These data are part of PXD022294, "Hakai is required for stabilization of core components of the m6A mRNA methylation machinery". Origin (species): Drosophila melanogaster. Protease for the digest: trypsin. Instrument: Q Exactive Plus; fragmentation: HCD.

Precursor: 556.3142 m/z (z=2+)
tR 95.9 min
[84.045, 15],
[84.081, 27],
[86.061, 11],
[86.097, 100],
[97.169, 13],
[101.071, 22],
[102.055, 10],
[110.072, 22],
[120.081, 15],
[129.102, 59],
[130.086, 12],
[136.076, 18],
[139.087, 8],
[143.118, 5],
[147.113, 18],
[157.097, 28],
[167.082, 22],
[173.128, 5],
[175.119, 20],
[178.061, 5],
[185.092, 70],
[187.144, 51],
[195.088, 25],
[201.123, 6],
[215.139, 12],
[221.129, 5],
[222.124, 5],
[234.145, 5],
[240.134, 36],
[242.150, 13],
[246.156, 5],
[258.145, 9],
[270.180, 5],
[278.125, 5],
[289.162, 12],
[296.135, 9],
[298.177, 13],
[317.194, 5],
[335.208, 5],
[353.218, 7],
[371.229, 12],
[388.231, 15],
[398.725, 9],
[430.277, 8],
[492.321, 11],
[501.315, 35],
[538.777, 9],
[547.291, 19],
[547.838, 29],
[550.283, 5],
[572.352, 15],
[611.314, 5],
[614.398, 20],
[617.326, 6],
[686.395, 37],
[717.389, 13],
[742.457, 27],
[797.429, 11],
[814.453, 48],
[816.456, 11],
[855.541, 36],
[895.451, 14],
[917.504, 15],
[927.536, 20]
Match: [Acetyl]-AAIQNALVNR (85%)
PTMs: acetylation on the N-terminus; Calculated mass: 1110.6146 Da; Protein's organism: Drosophila melanogaster; Observed mass: 1110.614 Da
Matched peaks: 84.045 Q-NH3 immonium, 86.061 a1, 86.097 L/I immonium, 101.071 Q immonium, 157.097 a2, 167.082 b2-H2O, 175.119 y1, 185.092 b2, 242.150 int(IQ), 270.180 a3, 289.162 y2, 298.177 b3, 388.231 y3, 501.315 y4, 572.352 y5, 611.314 b6, 686.395 y6, 797.429 y7-NH3, 814.453 y7, 927.536 y8